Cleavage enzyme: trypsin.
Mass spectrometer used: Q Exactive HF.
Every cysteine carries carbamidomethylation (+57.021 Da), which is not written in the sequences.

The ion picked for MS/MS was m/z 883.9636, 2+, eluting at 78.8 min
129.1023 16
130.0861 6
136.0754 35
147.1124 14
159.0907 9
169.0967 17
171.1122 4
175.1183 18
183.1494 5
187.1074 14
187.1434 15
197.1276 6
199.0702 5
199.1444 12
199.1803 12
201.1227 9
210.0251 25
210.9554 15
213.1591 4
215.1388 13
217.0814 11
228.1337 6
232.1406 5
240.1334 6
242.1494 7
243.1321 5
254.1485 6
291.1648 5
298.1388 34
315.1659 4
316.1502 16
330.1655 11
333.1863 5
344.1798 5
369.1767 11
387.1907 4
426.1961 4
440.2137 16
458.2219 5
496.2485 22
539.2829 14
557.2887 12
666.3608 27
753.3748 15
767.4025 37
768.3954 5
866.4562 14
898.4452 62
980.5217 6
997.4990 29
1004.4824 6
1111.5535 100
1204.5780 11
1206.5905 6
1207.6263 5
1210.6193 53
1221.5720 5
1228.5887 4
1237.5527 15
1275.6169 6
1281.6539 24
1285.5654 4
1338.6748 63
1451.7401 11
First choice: VSELGAVNVMTGIYTGR (99%)
Modifications: none; Mass error: +5.3 ppm; Bonds covered: 14 of 16; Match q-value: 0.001; Observed mass: 1765.913 Da; Peptide ends: one end was not made by the enzyme
Interpreted peaks: 1111.5535 is y10 | 1338.6748 is y13 | 898.4452 is y8 | 1210.6193 is y11 | 767.4025 is y7 | 136.0754 is imm(Y) | 298.1388 is b3-H2O | 997.4990 is y9 | 666.3608 is y6 | 1281.6539 is y12 | 496.2485 is y4 | 175.1183 is y1 | 169.0967 is b2-H2O | 316.1502 is b3 | 753.3748 is b8-NH3 | 187.1074 is b2 | 539.2829 is b6-H2O | 215.1388 is internal EL-CO | 557.2887 is b6 | 330.1655 is internal SEL | 1451.7401 is y14 | 217.0814 is internal SE | 242.1494 is internal LGA | 228.1337 is internal GAV | 232.1406 is y2 | 333.1863 is y3 | 199.0702 is internal SE-H2O | 243.1321 is internal EL | 171.1122 is internal LG